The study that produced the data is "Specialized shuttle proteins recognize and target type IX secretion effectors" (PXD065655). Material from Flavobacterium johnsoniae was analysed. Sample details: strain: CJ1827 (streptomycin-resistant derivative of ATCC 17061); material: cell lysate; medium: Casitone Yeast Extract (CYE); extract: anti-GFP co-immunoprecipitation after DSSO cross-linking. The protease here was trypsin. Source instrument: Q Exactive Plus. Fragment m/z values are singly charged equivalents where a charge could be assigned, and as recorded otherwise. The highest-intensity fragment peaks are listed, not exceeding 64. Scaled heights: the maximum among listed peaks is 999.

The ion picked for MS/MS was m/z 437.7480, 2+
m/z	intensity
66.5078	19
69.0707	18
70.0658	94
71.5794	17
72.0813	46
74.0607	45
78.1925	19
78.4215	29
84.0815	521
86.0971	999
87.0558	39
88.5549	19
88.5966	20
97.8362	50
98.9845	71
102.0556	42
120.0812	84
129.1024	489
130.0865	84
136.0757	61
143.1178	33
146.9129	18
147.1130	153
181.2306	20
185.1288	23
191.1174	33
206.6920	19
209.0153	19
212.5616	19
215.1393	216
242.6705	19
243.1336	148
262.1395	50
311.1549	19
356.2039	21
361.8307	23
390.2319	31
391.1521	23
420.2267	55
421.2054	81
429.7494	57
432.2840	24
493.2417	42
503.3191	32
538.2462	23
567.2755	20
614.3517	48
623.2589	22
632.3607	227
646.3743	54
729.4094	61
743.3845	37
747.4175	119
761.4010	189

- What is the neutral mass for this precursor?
  It comes to 873.481 Da, via (m/z − 1.00728) × 2.

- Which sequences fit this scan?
  IEELKDK
Confidence: 0.99

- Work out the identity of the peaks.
  84.0815 -> imm(K-NH3), 86.0971 -> imm(L/I), 102.0556 -> imm(E), 129.1024 -> y1-H2O, 130.0865 -> y1-NH3, 147.1130 -> y1, 215.1393 -> a2, 243.1336 -> b2, 262.1395 -> y2, 390.2319 -> y3, 503.3191 -> y4, 614.3517 -> y5-H2O, 632.3607 -> y5, 743.3845 -> y6-H2O, 761.4010 -> y6

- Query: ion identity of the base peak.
  m/z 86.0971 = imm(L/I); the immonium ion of leucine or isoleucine.

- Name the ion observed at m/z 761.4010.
  mz=761.4010; ion=y6; description=the last 6 residues (EELKDK), charge 1+

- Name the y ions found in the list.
  y1, y2, y3, y4, y5 and y6.

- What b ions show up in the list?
  b2.